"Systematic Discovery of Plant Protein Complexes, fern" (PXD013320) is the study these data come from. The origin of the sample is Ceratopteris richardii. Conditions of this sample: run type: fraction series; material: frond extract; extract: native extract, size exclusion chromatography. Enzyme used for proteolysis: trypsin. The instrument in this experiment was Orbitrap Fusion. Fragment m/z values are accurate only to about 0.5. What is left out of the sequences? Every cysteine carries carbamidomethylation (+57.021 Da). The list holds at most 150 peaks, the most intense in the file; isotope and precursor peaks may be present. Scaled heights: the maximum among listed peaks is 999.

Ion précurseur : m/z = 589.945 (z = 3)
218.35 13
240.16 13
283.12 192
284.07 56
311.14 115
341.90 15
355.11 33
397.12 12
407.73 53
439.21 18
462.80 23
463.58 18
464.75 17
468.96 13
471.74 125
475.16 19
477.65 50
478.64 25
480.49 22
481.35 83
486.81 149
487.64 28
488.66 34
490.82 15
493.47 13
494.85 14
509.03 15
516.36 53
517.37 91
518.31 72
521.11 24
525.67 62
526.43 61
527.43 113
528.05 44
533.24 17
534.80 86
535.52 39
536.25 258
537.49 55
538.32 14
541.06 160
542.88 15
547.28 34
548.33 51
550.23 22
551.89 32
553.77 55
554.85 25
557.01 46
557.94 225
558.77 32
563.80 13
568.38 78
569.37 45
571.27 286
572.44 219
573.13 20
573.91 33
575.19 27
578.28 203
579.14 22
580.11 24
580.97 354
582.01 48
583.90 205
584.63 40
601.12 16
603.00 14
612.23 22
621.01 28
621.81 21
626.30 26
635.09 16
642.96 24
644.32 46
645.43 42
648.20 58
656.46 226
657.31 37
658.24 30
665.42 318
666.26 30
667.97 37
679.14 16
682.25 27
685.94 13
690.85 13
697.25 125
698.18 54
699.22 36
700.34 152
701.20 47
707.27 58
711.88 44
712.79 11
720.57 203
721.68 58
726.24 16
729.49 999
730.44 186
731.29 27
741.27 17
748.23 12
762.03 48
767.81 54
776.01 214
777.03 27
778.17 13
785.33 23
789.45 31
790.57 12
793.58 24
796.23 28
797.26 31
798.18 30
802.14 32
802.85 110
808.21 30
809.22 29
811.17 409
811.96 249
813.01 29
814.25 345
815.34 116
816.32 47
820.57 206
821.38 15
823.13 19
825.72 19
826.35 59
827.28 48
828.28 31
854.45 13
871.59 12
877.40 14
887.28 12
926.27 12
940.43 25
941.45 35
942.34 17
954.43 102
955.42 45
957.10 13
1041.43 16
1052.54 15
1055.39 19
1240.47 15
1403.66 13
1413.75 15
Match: FYKEEEKNESEHAK
Posterior probability: 0.99
Calculated monoisotopic mass: 1766.8111 Da
Cleavages seen: 12 of 13
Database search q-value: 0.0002
Observed mass: 1766.813 Da
Ion assignments:
mz,ion
729.49,y12²⁺
811.17,y13²⁺ or b13²⁺
814.25,y7
665.42,y11²⁺
571.27,y5
536.25,y9²⁺
656.46,y11-H2O²⁺
776.01,b12²⁺
583.90,p-H2O³⁺
720.57,y12-H2O²⁺
283.12,a2
541.06,y13³⁺
700.34,y6
486.81,y12³⁺
471.74,y8²⁺
697.25,b5
815.34,y7 iso1
311.14,b2
527.43,y9-H2O²⁺
954.43,b7
534.80,b8²⁺
568.38,b4
826.35,b6
707.27,b11²⁺
698.18,b5 iso1
407.73,y7²⁺
701.20,y6 iso1
955.42,b7 iso1
355.11,y3
642.96,b10²⁺
550.23,b4-H2O